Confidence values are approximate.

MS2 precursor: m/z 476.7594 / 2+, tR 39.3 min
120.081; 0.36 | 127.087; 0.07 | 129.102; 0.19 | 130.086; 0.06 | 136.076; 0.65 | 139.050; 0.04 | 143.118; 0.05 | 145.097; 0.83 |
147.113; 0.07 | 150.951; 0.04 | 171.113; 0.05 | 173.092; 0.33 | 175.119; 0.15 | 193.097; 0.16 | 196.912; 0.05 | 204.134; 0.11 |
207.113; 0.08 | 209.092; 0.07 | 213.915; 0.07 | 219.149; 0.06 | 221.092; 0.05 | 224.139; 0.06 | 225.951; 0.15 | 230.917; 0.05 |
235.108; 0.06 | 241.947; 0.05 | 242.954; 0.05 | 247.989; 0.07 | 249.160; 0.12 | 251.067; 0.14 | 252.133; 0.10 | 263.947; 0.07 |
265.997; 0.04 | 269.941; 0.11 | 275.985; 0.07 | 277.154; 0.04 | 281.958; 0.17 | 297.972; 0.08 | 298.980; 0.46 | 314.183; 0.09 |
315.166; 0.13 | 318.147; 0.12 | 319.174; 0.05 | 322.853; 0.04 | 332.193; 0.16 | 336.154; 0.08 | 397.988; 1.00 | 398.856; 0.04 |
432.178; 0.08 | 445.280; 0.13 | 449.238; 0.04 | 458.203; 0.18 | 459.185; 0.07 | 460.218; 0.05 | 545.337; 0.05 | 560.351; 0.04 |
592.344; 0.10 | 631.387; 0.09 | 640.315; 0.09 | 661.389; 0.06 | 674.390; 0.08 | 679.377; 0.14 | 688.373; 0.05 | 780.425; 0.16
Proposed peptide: TATSFLQGK
Confidence: near certain
Precursor error: +1.8 ppm
Intensity explained: 36%
Cleavages seen: 7 of 8
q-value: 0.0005
Measured neutral mass: 951.504 Da
Residues the ladder does not order: T1-A2
Matched peaks:
120.081	imm F
129.102	y1-18
130.086	y1-17
145.097	a2
147.113	y1
173.092	b2
204.134	y2
314.183	y3-18
315.166	y3-17
318.147	TSF-18 internal
332.193	y3
336.154	TSF internal
445.280	y4
449.238	TSFL internal
592.344	y5
679.377	y6
780.425	y7

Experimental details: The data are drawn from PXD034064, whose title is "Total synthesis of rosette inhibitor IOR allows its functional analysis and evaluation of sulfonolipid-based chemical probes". The peptides come from proteins digested with trypsin.